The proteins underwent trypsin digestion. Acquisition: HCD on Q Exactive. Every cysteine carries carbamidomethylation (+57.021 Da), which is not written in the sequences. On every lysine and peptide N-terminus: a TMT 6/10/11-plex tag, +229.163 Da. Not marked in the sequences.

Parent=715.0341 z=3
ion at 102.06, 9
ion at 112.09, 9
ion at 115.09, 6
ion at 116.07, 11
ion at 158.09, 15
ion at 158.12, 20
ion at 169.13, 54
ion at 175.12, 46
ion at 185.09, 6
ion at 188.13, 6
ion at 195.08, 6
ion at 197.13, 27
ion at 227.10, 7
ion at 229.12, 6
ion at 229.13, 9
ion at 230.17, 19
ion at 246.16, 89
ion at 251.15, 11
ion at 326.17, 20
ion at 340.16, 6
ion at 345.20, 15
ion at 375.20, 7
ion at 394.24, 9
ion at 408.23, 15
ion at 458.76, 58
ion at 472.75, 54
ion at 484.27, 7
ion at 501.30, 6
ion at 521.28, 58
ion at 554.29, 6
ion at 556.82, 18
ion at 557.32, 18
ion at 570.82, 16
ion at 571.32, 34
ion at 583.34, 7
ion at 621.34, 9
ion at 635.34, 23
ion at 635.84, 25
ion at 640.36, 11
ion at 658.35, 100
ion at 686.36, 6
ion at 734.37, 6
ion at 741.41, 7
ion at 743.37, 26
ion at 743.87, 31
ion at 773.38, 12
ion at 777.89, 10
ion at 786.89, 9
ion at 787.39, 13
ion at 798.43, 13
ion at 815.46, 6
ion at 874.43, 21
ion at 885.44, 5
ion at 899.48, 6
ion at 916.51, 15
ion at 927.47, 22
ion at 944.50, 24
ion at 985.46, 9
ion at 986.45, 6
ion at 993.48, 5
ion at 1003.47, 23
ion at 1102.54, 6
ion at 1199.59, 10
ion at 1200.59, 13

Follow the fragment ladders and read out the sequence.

With a charge of 3+, the precursor at m/z 715.0341 amounts to 2142.080 Da as a neutral molecule.

y series from the C-terminal end, starting value H2O + H+ (19.018):
y1 175.12: +156.10 = R
y2 246.16: +71.04 = A
y3 375.20: +129.04 = E
y5 571.32: +196.12 = tentatively P + V, order unknown
y6 658.35: +87.03 = S
y7 773.38: +115.03 = D
y8 874.43: +101.05 = T
y9 1003.47: +129.04 = E
y10 1102.54: +99.07 = V
y11 1199.59: +97.05 = P
The whole peptide (MH+) lies 943.50 above the last y ion, matching residues left unassigned

b series | from N-terminus | start H+ (1.007):
b1 345.20: +344.19 = possibly D, after taking off the terminal +229.16
b2 501.30: +156.10 = R
b? 815.46: +314.16 = residues left unassigned
b? 944.50: +129.04 = E

From these steps alone: <344.19>R<314.16>EPVETDS<196.12>EAR.

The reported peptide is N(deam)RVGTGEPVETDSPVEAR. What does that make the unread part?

344.19 = (tmt)-N(deam) (calculated 344.190)
314.16 = VGTG (calculated 314.159)
196.12 = PV (calculated 196.121)
Calculated mass 2142.076 Da; observed 2142.080 Da.

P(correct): 0.99
Peak annotations: 175.12 y1, 246.16 y2, 375.20 y3, 571.32 y5, 658.35 y6, 773.38 y7, 874.43 y8, 1003.47 y9, 1102.54 y10, 1199.59 y11, 345.20 b1, 501.30 b2, 251.15 b2^2+, 815.46 b6, 408.23 b6^2+, 944.50 b7, 472.75 b7^2+, 521.28 b8^2+, 570.82 b9^2+, 635.34 b10^2+, 743.37 b12^2+, 786.89 b13^2+, 158.09 y1-NH3, 229.13 y2-NH3, 554.29 y5-NH3, 985.46 y9-H2O, 484.27 b2-NH3, 583.34 b3-NH3, 640.36 b4-NH3, 741.41 b5-NH3, 798.43 b6-NH3, 927.47 b7-NH3, 734.37 b12-H2O^2+, 777.89 b13-H2O^2+, 916.51 a7, 169.13 int. PV-CO, 185.09 int. SP, 197.13 int. PV, 227.10 int. EP, 229.12 int. VE, 326.17 int. EPV, 102.06 E immonium, 112.09 R-NH3 immonium, 230.17 cleaved tag, 635.84 b10^2+ isotope, 743.87 b12^2+ isotope, 787.39 b13^2+ isotope, 1200.59 y11 isotope